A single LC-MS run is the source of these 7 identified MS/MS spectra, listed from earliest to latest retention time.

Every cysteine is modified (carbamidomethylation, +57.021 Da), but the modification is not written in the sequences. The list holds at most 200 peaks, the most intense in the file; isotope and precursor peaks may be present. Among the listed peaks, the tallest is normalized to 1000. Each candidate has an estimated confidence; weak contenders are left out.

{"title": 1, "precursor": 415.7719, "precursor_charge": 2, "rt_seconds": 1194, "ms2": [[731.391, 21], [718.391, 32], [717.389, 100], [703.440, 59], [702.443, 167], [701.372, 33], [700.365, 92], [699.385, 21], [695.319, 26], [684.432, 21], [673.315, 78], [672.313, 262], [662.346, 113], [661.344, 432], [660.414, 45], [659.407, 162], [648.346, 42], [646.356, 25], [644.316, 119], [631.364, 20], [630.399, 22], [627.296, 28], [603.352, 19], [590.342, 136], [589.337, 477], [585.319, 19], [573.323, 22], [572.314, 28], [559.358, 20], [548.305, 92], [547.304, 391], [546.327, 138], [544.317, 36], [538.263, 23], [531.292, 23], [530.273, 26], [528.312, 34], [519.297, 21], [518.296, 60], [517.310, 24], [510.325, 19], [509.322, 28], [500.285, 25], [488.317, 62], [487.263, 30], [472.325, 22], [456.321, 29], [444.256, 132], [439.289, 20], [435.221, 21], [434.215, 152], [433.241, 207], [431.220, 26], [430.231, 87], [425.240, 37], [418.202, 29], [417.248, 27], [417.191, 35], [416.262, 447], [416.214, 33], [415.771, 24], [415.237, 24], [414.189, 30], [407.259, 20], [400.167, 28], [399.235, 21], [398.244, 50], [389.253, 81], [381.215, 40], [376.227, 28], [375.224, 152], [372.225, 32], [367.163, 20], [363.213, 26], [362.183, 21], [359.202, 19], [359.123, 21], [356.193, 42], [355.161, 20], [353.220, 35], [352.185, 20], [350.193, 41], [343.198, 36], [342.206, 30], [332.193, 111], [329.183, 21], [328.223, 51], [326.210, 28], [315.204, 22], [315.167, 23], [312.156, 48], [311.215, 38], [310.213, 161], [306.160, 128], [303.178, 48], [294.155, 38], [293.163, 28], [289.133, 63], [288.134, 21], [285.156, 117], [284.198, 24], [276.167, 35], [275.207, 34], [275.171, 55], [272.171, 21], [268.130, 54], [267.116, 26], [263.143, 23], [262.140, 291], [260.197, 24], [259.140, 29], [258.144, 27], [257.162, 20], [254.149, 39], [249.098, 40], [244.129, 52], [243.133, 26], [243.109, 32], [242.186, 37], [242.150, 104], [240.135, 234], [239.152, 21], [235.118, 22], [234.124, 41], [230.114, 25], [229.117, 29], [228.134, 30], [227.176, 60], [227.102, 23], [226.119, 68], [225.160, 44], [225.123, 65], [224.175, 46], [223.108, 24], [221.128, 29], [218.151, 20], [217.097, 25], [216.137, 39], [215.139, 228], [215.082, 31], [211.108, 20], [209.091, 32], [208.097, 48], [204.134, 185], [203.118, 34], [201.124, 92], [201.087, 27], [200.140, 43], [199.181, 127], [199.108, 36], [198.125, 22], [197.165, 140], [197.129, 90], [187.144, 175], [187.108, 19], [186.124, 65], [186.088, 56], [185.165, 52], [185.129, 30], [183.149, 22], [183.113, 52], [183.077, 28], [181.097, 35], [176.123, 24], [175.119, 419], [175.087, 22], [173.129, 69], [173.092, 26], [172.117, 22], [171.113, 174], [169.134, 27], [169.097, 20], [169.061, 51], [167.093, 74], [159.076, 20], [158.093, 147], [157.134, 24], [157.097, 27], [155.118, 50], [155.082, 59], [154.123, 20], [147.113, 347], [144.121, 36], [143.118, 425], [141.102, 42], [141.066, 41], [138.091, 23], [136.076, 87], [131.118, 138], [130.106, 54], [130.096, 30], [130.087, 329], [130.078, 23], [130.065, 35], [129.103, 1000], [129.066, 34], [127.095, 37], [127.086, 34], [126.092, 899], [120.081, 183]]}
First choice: KLTLIDK
Match confidence: high
Other candidates: nothing close
Modifications: none
Chemical formula: C38H71N9O11
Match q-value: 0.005
Identified fragments: y1 +K 147.113 | y2 +D 262.140 | y3 +I 375.224 | y6 +LTL 702.443 | b2 +KL 242.186 | b4 +TL 456.321 | b6 +ID 684.432 | y1-H2O 129.103 | y1-NH3 130.087 | y2-H2O 244.129 | b2-H2O 224.175 | b2-NH3 225.160 | b3-NH3 326.210 | b4-NH3 439.289 | prec-NH3(2+) 407.259 | prec(2+) 415.771 | y2+i 263.143 | y3+i 376.227 | y6+i 703.440

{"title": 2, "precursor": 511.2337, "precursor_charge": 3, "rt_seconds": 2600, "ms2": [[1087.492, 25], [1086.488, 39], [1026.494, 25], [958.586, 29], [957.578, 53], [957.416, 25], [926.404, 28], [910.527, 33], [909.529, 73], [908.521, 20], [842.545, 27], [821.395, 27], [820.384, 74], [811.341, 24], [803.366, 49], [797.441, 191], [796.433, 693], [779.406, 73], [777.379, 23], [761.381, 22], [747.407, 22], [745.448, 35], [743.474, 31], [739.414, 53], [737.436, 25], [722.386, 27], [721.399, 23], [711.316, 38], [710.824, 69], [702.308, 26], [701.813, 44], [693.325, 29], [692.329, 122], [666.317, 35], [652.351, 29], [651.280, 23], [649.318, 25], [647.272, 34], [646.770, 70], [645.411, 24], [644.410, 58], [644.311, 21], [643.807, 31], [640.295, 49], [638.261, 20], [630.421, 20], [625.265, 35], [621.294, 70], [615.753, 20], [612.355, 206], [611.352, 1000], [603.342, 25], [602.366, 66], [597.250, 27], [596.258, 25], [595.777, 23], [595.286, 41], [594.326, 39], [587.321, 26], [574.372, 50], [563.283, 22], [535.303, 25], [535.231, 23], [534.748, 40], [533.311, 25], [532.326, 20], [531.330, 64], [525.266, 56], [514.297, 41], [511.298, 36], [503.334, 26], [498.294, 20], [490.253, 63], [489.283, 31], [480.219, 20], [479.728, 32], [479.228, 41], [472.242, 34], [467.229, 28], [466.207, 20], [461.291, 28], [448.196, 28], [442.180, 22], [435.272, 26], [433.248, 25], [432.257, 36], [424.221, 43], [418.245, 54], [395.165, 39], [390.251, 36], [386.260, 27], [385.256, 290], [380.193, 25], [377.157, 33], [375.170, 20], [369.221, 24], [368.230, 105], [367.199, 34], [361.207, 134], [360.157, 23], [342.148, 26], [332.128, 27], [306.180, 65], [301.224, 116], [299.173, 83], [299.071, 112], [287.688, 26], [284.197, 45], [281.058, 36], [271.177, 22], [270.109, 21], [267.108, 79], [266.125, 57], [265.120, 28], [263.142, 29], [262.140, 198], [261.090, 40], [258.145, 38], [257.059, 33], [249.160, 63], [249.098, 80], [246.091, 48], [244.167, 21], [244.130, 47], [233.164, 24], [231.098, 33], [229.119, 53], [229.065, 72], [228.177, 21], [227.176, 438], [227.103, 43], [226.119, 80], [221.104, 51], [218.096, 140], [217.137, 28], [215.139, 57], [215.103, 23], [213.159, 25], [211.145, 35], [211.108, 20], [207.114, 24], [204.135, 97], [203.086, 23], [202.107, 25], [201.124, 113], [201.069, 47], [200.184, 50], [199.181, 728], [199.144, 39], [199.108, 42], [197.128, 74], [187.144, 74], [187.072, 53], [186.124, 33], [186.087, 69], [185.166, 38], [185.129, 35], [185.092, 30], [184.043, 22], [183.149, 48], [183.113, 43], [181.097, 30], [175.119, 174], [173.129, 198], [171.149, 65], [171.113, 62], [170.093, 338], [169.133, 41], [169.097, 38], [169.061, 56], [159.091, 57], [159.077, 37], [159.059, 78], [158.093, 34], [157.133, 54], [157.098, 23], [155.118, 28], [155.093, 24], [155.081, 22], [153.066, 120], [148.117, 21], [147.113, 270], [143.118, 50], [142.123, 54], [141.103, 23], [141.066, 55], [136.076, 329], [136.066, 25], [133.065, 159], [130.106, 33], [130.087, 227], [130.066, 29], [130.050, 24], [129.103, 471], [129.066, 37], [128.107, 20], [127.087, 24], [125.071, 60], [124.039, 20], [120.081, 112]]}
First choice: NMSIEHQAMEVDK
Match confidence: very high
Other candidates: nothing close
Modifications: none
Chemical formula: C62H102N18O23S2
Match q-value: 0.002
Identified fragments: y1 +K 147.113 | y2 +D 262.140 | y3 +V 361.207 | y4 +E 490.253 | y5 +M 621.294 | y6 +A 692.329 | y7 +Q 820.384 | y8(2+) +H 479.228 | y9 +E 1086.488 | y11(2+) +SI 643.807 | b2 +NM 246.091 | y1-H2O 129.103 | y1-NH3 130.087 | y2-H2O 244.130 | y4-H2O 472.242 | y7-NH3 803.366 | y9-H2O(2+) 534.748 | y9-NH3(2+) 535.231 | b2-NH3 229.065 | a2 218.096 | y1+i 148.117 | y2+i 263.142 | y8(2+)+i 479.728 | y11(2+)+i 644.311 | y7+i 821.395 | y9+i 1087.492

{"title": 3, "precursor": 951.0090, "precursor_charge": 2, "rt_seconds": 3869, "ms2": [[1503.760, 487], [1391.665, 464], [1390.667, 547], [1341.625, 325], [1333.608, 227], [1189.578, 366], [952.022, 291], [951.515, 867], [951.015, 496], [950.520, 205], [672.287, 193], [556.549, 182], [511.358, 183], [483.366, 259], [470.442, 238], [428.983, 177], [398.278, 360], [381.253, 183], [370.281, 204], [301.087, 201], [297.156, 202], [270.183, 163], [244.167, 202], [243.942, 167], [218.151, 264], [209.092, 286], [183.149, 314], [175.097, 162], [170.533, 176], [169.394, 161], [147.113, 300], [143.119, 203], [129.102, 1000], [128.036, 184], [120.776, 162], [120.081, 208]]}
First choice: KVAVIGSGPSGLTCAGDLAK
Match confidence: high
Other candidates: nothing close
Modifications: only the fixed ones
Chemical formula: C81H141N23O27S
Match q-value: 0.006
Identified fragments: y1 +K 147.113 | y2 +A 218.151 | y12 1189.578 | y15 +GSG 1390.667 | y16 +I 1503.760 | b4 398.278 | b5 +I 511.358 | y1-H2O 129.102 | b4-NH3 381.253 | a4 370.281 | a5 483.366 | prec(2+) 951.015 | internal-VAV 270.183 | prec(2+)+i 951.515 | prec(2+)+2i 952.022 | y15+i 1391.665

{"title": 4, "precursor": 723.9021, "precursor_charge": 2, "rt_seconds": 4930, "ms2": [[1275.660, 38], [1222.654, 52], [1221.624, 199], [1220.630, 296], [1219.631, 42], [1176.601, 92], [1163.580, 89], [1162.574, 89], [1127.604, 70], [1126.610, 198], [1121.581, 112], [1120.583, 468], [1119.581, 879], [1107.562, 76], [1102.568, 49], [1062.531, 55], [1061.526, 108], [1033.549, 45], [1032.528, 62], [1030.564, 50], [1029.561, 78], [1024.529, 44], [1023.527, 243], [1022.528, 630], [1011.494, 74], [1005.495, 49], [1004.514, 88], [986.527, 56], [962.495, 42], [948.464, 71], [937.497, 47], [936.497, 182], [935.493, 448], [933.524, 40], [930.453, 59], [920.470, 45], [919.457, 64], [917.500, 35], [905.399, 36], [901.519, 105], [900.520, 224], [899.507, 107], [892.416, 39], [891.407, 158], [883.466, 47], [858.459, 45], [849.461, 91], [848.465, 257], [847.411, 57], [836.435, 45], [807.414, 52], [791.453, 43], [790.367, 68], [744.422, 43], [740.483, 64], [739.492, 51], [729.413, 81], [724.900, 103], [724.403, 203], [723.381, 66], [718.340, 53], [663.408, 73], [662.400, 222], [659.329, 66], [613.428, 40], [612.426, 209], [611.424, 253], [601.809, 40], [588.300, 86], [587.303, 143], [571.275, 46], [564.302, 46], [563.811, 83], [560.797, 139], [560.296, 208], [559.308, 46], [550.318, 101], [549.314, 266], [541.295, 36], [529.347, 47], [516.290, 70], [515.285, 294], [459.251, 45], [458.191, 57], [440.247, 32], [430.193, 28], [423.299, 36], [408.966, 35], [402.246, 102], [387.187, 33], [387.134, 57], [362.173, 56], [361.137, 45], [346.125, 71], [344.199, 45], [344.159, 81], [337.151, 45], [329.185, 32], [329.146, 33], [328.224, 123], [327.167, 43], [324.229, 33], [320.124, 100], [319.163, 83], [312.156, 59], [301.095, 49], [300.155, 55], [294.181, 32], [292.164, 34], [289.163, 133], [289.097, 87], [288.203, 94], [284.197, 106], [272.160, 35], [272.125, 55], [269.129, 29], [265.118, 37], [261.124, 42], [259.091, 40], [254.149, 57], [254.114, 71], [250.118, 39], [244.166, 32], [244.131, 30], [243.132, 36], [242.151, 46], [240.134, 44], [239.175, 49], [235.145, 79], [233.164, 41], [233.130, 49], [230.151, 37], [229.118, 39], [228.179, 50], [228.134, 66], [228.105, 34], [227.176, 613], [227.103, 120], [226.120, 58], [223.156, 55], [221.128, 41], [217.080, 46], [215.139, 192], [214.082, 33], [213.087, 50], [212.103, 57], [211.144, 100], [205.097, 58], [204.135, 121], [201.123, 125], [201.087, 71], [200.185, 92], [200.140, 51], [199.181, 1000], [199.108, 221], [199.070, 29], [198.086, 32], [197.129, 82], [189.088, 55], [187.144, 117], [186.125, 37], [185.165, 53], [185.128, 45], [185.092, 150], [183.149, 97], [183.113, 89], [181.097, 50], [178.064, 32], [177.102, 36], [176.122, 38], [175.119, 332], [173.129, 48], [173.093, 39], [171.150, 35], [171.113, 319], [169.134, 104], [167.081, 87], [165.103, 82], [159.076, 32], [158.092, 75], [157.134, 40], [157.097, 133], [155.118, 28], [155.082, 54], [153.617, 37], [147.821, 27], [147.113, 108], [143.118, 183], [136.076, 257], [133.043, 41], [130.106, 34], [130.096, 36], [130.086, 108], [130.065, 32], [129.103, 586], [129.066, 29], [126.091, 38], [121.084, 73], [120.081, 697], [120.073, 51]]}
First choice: LITPSSGEIFINR
Match confidence: very high
Other candidates: nothing close
Modifications: none
Chemical formula: C65H107N17O20
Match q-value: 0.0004
Identified fragments: y1 +R 175.119 | y2 +N 289.163 | y3 +I 402.246 | y4 +F 549.314 | y5 +I 662.400 | y7 +GE 848.465 | y8 +S 935.493 | y9 +S 1022.528 | y10 +P 1119.581 | y10(2+) 560.296 | y11 +T 1220.630 | b2 +LI 227.176 | b3 +T 328.224 | y1-NH3 158.092 | y8-H2O(2+) 459.251 | y9-H2O 1004.514 | y9-NH3 1005.495 | y11-H2O(2+) 601.809 | a2 199.181 | internal-PS-CO 157.097 | internal-PS-H2O 167.081 | internal-TP-CO 171.113 | internal-TP-H2O 181.097 | internal-PS 185.092 | internal-IT-CO 187.144 | internal-IT-H2O 197.129 | internal-TP 199.108 | internal-IN-CO 200.140 | internal-IT 215.139 | internal-IN 228.134 | internal-EI 243.132 | internal-PSS-H2O 254.114 | internal-PSS 272.125 | internal-GEI 300.155 | internal-PSSG 329.146 | internal-SSGE 361.137 | internal-SGEI 387.187 | internal-PSSGE 458.191 | internal-PSSGEI 571.275 | imm F 120.081 | imm F+i 121.084 | y1+i 176.122 | a2+i 200.185 | b2+i 228.179 | y4+i 550.318 | y10(2+)+i 560.797 | y5+i 663.408 | y7+i 849.461 | y8+i 936.497 | y8+2i 937.497 | y9+i 1023.527 | y9+2i 1024.529 | y10+i 1120.583 | y10+2i 1121.581 | y11+i 1221.624

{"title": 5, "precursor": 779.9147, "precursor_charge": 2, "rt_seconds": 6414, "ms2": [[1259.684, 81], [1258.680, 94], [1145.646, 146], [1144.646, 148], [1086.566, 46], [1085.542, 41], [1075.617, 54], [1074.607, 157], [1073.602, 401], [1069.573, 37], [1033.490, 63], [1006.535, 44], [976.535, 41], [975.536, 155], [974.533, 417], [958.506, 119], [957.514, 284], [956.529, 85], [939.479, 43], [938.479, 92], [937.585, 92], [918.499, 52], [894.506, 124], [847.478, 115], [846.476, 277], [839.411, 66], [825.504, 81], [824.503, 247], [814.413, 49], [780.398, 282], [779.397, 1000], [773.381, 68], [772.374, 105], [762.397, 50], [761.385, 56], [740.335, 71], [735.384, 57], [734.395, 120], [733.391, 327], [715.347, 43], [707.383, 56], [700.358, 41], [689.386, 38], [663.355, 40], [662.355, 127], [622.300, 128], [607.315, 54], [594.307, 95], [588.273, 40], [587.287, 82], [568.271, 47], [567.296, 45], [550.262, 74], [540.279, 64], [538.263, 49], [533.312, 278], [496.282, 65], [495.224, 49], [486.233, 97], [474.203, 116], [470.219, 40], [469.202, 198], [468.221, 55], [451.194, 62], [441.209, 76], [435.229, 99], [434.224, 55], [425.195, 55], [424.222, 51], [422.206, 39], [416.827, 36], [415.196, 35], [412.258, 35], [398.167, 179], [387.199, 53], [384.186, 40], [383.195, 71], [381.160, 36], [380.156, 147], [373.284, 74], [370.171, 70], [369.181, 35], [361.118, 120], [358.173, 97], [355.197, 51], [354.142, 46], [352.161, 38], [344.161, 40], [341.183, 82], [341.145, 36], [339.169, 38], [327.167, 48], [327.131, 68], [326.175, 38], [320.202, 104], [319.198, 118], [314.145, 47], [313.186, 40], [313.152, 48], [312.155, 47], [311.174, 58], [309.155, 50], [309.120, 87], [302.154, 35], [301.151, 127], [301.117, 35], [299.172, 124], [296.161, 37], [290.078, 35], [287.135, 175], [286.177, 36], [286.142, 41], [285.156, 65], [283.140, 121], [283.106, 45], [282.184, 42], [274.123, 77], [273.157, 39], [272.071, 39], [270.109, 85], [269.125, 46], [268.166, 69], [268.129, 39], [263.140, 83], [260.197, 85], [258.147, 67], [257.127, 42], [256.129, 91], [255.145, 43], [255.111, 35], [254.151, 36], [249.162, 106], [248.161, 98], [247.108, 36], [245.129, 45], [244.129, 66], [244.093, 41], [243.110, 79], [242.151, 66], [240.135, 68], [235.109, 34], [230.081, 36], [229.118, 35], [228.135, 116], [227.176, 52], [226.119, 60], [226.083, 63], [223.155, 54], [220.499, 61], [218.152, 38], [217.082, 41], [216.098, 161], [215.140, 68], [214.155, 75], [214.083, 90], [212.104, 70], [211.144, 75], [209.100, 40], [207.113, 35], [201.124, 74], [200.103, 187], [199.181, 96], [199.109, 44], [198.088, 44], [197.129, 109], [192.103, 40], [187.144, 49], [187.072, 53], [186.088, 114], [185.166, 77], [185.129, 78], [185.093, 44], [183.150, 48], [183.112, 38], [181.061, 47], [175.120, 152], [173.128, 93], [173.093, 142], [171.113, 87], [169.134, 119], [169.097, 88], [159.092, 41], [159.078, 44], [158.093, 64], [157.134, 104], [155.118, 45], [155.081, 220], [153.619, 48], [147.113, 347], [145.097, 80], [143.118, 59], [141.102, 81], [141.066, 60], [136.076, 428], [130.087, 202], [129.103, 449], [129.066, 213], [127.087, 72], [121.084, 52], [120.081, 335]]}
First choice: GAATNAVQIAECLIK
Match confidence: very high
Other candidates: nothing close
Modifications: only the fixed ones
Chemical formula: C66H115N19O22S
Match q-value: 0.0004
Identified fragments: y1 +K 147.113 | y2 +I 260.197 | y3 +L 373.284 | y4 +C 533.312 | y5 +E 662.355 | y6 +A 733.391 | y7 +I 846.476 | y8 +Q 974.533 | y9 +V 1073.602 | y10 +A 1144.646 | y11 +N 1258.680 | b2 +GA 129.066 | b3 +A 200.103 | b4 +T 301.151 | b5 +N 415.196 | b6 +A 486.233 | y1-H2O 129.103 | y1-NH3 130.087 | y8-H2O 956.529 | y8-NH3 957.514 | b4-H2O 283.140 | b5-NH3 398.167 | b6-H2O 468.221 | b6-NH3 469.202 | b7-NH3 568.271 | a4 273.157 | a5 387.199 | internal-AAT-H2O 226.119 | internal-AAT 244.129 | internal-ATN-H2O 269.125 | internal-NAV 285.156 | internal-ATN 287.135 | internal-AVQ 299.172 | internal-QIA 313.186 | internal-AATN 358.173 | internal-AEC 361.118 | internal-AVQI 412.258 | internal-IAEC 474.203 | b4+i 302.154 | y5+i 663.355 | y6+i 734.395 | y7+i 847.478 | y8+i 975.536 | y8+2i 976.535 | y9+i 1074.607 | y9+2i 1075.617 | y10+i 1145.646 | y11+i 1259.684

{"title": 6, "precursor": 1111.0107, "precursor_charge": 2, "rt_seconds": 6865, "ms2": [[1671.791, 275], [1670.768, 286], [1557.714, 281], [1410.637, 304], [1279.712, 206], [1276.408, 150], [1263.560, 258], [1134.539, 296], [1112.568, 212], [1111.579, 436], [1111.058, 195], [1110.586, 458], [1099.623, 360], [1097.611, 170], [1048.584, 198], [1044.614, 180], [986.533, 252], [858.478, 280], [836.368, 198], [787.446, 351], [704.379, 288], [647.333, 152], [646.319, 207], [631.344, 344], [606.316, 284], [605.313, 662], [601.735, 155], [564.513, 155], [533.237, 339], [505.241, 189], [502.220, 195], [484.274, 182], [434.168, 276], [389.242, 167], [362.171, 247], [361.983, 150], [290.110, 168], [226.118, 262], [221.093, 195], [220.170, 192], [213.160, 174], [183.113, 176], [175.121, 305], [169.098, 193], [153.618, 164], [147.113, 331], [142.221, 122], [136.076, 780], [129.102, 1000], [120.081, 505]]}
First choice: SGYGSVLFFEDEDAVSELEK
Match confidence: high
Other candidates: nothing close
Modifications: none
Chemical formula: C99H145N21O37
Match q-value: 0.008
Identified fragments: y1 +K 147.113 | y3 +LE 389.242 | y5 +SE 605.313 | y6 +V 704.379 | y10 1134.539 | y11 +E 1263.560 | y12 +F 1410.637 | y13 +F 1557.714 | y14 +L 1670.768 | y1-H2O 129.102 | b3-H2O 290.110 | b5-H2O 434.168 | b6-H2O 533.237 | b7-H2O 646.319 | internal-VL 213.160 | internal-GY 221.093 | imm F 120.081 | imm Y 136.076 | y5+i 606.316

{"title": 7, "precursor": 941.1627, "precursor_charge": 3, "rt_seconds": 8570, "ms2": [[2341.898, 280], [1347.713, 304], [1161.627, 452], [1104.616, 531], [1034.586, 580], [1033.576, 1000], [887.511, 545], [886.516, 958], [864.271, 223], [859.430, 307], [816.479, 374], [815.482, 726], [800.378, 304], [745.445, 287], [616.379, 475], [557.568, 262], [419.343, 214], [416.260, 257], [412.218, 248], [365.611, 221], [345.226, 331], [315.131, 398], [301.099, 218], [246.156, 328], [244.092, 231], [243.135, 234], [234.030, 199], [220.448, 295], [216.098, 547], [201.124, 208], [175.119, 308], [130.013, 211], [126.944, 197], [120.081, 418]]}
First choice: TNLTIKDFDLIEANEAFAAQSIAVAR
Match confidence: high
Other candidates: nothing close
Modifications: none
Chemical formula: C125H201N33O41
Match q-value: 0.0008
Identified fragments: y1 +R 175.119 | y2 +A 246.156 | y3 +V 345.226 | y4 +A 416.260 | y6 +SI 616.379 | y8 +AQ 815.482 | y9 +A 886.516 | y10 +F 1033.576 | y11 +A 1104.616 | y13 +NE 1347.713 | b2 +TN 216.098 | b10 1161.627 | b15(2+) 859.430 | b4-H2O 412.218 | internal-SI 201.124 | internal-IE 243.135 | internal-NE 244.092 | internal-EAN 315.131 | imm F 120.081 | y8+i 816.479 | y10+i 1034.586

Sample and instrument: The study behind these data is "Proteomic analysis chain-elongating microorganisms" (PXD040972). Cell pellets lysed by bead beating in TEAB/NaDOC/B-PER, TCA precipitation, reduction, alkylation, trypsin digestion, HLB SPE; nanoLC C18 (EASY-nLC 1200) with Q Exactive Plus Orbitrap, DDA top 10, label-free quantification. Digestion enzyme: trypsin. Fragmentation was carried out by HCD.